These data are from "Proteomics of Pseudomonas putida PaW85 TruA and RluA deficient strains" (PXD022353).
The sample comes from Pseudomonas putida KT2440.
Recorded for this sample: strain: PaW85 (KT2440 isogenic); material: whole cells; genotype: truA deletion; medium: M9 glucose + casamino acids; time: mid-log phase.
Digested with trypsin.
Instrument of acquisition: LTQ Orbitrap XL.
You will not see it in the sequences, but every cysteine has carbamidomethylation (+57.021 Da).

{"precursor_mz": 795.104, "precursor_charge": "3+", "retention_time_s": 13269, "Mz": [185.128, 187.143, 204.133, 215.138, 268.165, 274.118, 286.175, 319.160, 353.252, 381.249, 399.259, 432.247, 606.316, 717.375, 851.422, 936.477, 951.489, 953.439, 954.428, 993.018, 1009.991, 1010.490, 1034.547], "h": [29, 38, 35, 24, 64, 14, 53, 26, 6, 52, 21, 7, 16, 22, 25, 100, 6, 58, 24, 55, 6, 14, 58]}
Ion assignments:
185.128	b2
187.143	internal LT-CO
204.133	y2
215.138	internal LT
268.165	b3-H2O
286.175	b3
319.160	y3
381.249	b4-H2O
399.259	b4
432.247	y4
851.422	y17++
936.477	y19++
993.018	y20++
1034.547	y10
Best match: ALTILGLSGALSHDPSAALYIDGK
Probability: 90%
Alternatives: none in contention
Mods: none; Elemental formula: C107H175N27O34; Share of listed intensity explained: 78%; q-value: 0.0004; Source protein: Carbamoyltransferase (PP_4944, Q88D83); Position in protein: 2-25; Taxon: Pseudomonas putida; Measured neutral mass: 2382.290 Da